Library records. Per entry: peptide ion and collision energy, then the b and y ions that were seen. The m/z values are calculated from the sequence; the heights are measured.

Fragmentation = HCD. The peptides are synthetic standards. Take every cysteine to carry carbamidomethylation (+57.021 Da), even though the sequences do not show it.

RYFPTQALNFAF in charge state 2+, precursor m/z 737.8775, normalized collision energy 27
- {166.086, 19} "y1"
- {237.123, 16} "y2"
- {320.172, 3} "b2"
- {384.192, 5} "y3"
- {397.203, 3} "b6++"
- {432.722, 29} "b7++"
- {467.240, 24} "b3"
- {489.264, 19} "b8++"
- {498.235, 2} "y4"
- {546.285, 20} "b9++"
- {564.293, 2} "b4"
- {611.319, 8} "y5"
- {619.819, 100} "b10++"
- {655.338, 7} "b11++"
- {665.341, 6} "b5"
- {793.399, 20} "b6"
- {810.414, 2} "y7"
- {864.436, 37} "b7"
- {977.520, 38} "b8"
- {1008.515, 3} "y9"
- {1091.563, 63} "b9"
- {1238.632, 19} "b10"
- {1309.669, 8} "b11"

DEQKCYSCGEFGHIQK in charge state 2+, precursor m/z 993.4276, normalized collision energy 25
- {245.077, 20} "b2"
- {275.171, 26} "y2"
- {373.135, 31} "b3"
- {388.255, 26} "y3"
- {582.336, 32} "y5"
- {661.261, 33} "b5"
- {729.404, 38} "y6"
- {799.804, 22} "b13++"
- {807.364, 66} "y13++"
- {824.324, 26} "b6"
- {856.346, 15} "b14++"
- {871.393, 93} "y14++"
- {911.356, 21} "b7"
- {915.468, 31} "y8"
- {920.375, 100} "b15++"
- {935.914, 88} "y15++"
- {1075.499, 18} "y9"
- {1162.531, 44} "y10"
- {1325.594, 26} "y11"
- {1485.625, 29} "y12"

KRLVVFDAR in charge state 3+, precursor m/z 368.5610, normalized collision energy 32
- {175.119, 13} "y1"
- {199.647, 2} "b3++"
- {246.156, 100} "y2"
- {249.182, 5} "b4++"
- {254.629, 3} "y4++"
- {298.716, 1} "b5++"
- {361.183, 37} "y3"
- {398.287, 5} "b3"
- {488.290, 1} "y8++"
- {497.356, 24} "b4"
- {508.251, 44} "y4"
- {596.424, 8} "b5"
- {607.320, 13} "y5"

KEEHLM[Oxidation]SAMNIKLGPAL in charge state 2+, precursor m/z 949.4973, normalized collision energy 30
- {300.192, 99} "y3"
- {357.213, 82} "y4"
- {387.187, 14} "b3"
- {470.297, 42} "y5"
- {524.246, 54} "b4"
- {537.241, 12} "b9++"
- {594.263, 57} "b10++"
- {598.392, 80} "y6"
- {637.330, 69} "b5"
- {650.805, 27} "b11++"
- {711.476, 17} "y7"
- {714.852, 31} "b12++"
- {756.407, 42} "y14++"
- {771.394, 100} "b13++"
- {784.366, 27} "b6"
- {799.905, 75} "b14++"
- {820.929, 19} "y15++"
- {825.519, 17} "y8"
- {848.431, 10} "b15++"
- {883.950, 37} "b16++"
- {885.450, 32} "y16++"
- {942.435, 20} "b8"
- {956.560, 14} "y9"
- {1073.475, 20} "b9"
- {1114.629, 27} "y11"
- {1187.518, 36} "b10"
- {1261.664, 22} "y12"
- {1300.602, 62} "b11"

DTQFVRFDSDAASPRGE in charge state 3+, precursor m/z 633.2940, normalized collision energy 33
- {148.060, 5} "y1"
- {205.082, 1} "y2"
- {217.082, 23} "b2"
- {229.622, 7} "y4++"
- {273.138, 7} "y5++"
- {308.656, 1} "y6++"
- {345.140, 17} "b3"
- {361.183, 3} "y3"
- {374.193, 1} "b6++"
- {458.236, 53} "y4"
- {492.209, 10} "b4"
- {505.241, 1} "b8++"
- {545.268, 70} "y5"
- {548.757, 1} "b9++"
- {576.252, 1} "y11++"
- {591.277, 2} "b5"
- {606.270, 3} "b10++"
- {616.305, 69} "y6"
- {641.789, 1} "b11++"
- {654.302, 28} "y12++"
- {687.342, 45} "y7"
- {703.837, 47} "y13++"
- {747.378, 6} "b6"
- {777.371, 100} "y14++"
- {802.369, 11} "y8"
- {841.400, 46} "y15++"
- {889.401, 16} "y9"
- {894.447, 2} "b7"
- {1004.428, 3} "y10"
- {1009.474, 8} "b8"
- {1096.506, 5} "b9"
- {1151.496, 4} "y11"
- {1211.533, 10} "b10"
- {1353.607, 1} "b12"

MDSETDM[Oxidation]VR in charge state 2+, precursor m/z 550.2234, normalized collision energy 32
- {175.119, 14} "y1"
- {247.075, 77} "b2"
- {274.187, 7} "y2"
- {319.152, 2} "y5++"
- {334.107, 17} "b3"
- {383.674, 1} "y6++"
- {421.223, 15} "y3"
- {427.190, 1} "y7++"
- {463.149, 2} "b4"
- {536.250, 25} "y4"
- {564.197, 1} "b5"
- {637.297, 83} "y5"
- {679.224, 1} "b6"
- {766.340, 28} "y6"
- {826.259, 1} "b7"
- {853.372, 100} "y7"
- {968.399, 74} "y8"

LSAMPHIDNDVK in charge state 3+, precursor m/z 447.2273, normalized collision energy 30
- {147.113, 28} "y1"
- {201.123, 13} "b2"
- {246.181, 59} "y2"
- {361.208, 1} "y3"
- {420.714, 37} "y7++"
- {469.241, 100} "y8++"
- {475.251, 8} "y4"
- {534.761, 9} "y9++"
- {570.279, 7} "y10++"
- {590.278, 14} "y5"
- {613.795, 27} "y11++"
- {637.313, 4} "b6"
- {703.362, 26} "y6"
- {840.421, 16} "y7"
- {937.474, 49} "y8"
- {1068.514, 3} "y9"
- {1094.494, 1} "b10"

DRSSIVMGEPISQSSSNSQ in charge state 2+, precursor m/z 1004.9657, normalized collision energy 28
- {147.076, 11} "y1"
- {234.108, 17} "y2"
- {272.135, 3} "b2"
- {348.151, 7} "y3"
- {435.183, 5} "y4"
- {446.199, 4} "b4"
- {522.215, 7} "y5"
- {559.283, 17} "b5"
- {593.300, 1} "b11++"
- {609.247, 10} "y6"
- {658.352, 33} "b6"
- {737.306, 5} "y7"
- {744.362, 2} "b14++"
- {789.392, 32} "b7"
- {824.338, 16} "y8"
- {846.414, 9} "b8"
- {888.415, 6} "b17++"
- {931.931, 7} "b18++"
- {947.452, 15} "y18++"
- {975.456, 100} "b9"
- {1034.475, 37} "y10"
- {1072.509, 3} "b10"
- {1163.517, 1} "y11"
- {1185.593, 33} "b11"
- {1220.539, 4} "y12"
- {1272.625, 7} "b12"
- {1351.579, 2} "y13"
- {1400.684, 9} "b13"
- {1487.716, 3} "b14"
- {1574.748, 2} "b15"

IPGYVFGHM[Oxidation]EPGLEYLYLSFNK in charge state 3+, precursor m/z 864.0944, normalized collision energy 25
- {147.113, 14} "y1"
- {211.144, 40} "b2"
- {261.156, 28} "y2"
- {268.166, 21} "b3"
- {408.224, 32} "y3"
- {431.229, 24} "b4"
- {436.227, 8} "b8++"
- {495.256, 73} "y4"
- {509.744, 24} "b9++"
- {524.279, 5} "y8++"
- {530.297, 25} "b5"
- {574.266, 88} "b10++"
- {608.340, 58} "y5"
- {622.792, 14} "b11++"
- {651.303, 49} "b12++"
- {677.366, 8} "b6"
- {707.845, 32} "b13++"
- {722.380, 92} "y12++"
- {771.404, 100} "y6"
- {853.898, 65} "b15++"
- {860.419, 9} "y14++"
- {871.446, 13} "b8"
- {884.488, 65} "y7"
- {910.440, 20} "b16++"
- {928.948, 5} "y15++"
- {957.459, 15} "y16++"
- {991.971, 15} "b17++"
- {1018.482, 10} "b9"
- {1030.993, 27} "y17++"
- {1047.551, 75} "y8"
- {1147.524, 36} "b10"
- {1176.594, 51} "y9"
- {1239.096, 19} "y21++"
- {1289.678, 10} "y10"
- {1301.598, 8} "b12"
- {1346.699, 11} "y11"
- {1443.752, 50} "y12"
- {1572.794, 5} "y13"

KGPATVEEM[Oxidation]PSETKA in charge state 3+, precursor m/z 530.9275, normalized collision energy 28
- {186.124, 2} "b2"
- {218.150, 5} "y2"
- {277.668, 1} "b6++"
- {283.176, 1} "b3"
- {316.666, 58} "y6++"
- {319.198, 8} "y3"
- {342.190, 4} "b7++"
- {354.214, 7} "b4"
- {390.184, 14} "y7++"
- {406.711, 13} "b8++"
- {448.240, 12} "y4"
- {454.705, 4} "y8++"
- {455.261, 11} "b5"
- {480.229, 27} "b9++"
- {528.755, 1} "b10++"
- {535.272, 7} "y5"
- {554.330, 23} "b6"
- {568.761, 1} "y10++"
- {572.271, 1} "b11++"
- {619.284, 1} "y11++"
- {632.325, 100} "y6"
- {636.792, 1} "b12++"
- {683.372, 19} "b7"
- {687.316, 1} "b13++"
- {703.329, 1} "y13++"
- {731.840, 1} "y14++"
- {779.360, 4} "y7"
- {812.415, 26} "b8"
- {908.403, 2} "y8"
- {959.450, 10} "b9"
- {1037.446, 1} "y9"

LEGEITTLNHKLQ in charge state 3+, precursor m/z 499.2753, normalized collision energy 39
- {147.076, 97} "y1"
- {243.134, 100} "b2"
- {260.160, 35} "y2"
- {263.161, 5} "y4++"
- {300.155, 44} "b3"
- {320.182, 10} "y5++"
- {376.724, 11} "y6++"
- {388.255, 65} "y3"
- {427.248, 14} "y7++"
- {429.198, 9} "b4"
- {477.772, 20} "y8++"
- {525.314, 40} "y4"
- {534.314, 7} "y9++"
- {542.282, 1} "b5"
- {598.835, 1} "y10++"
- {618.833, 1} "b11++"
- {627.346, 3} "y11++"
- {639.357, 26} "y5"
- {643.330, 1} "b6"
- {752.441, 15} "y6"
- {853.489, 21} "y7"
- {954.537, 29} "y8"
- {1067.621, 5} "y9"
- {1236.658, 1} "b11"

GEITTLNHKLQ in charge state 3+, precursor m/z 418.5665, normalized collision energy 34
- {147.076, 100} "y1"
- {187.071, 97} "b2"
- {260.160, 23} "y2"
- {263.161, 9} "y4++"
- {300.155, 3} "b3"
- {320.182, 28} "y5++"
- {376.724, 39} "y6++"
- {388.255, 54} "y3"
- {401.203, 3} "b4"
- {427.248, 53} "y7++"
- {477.772, 72} "y8++"
- {525.314, 56} "y4"
- {534.314, 10} "y9++"
- {639.357, 55} "y5"
- {752.441, 30} "y6"
- {853.489, 24} "y7"
- {954.537, 14} "y8"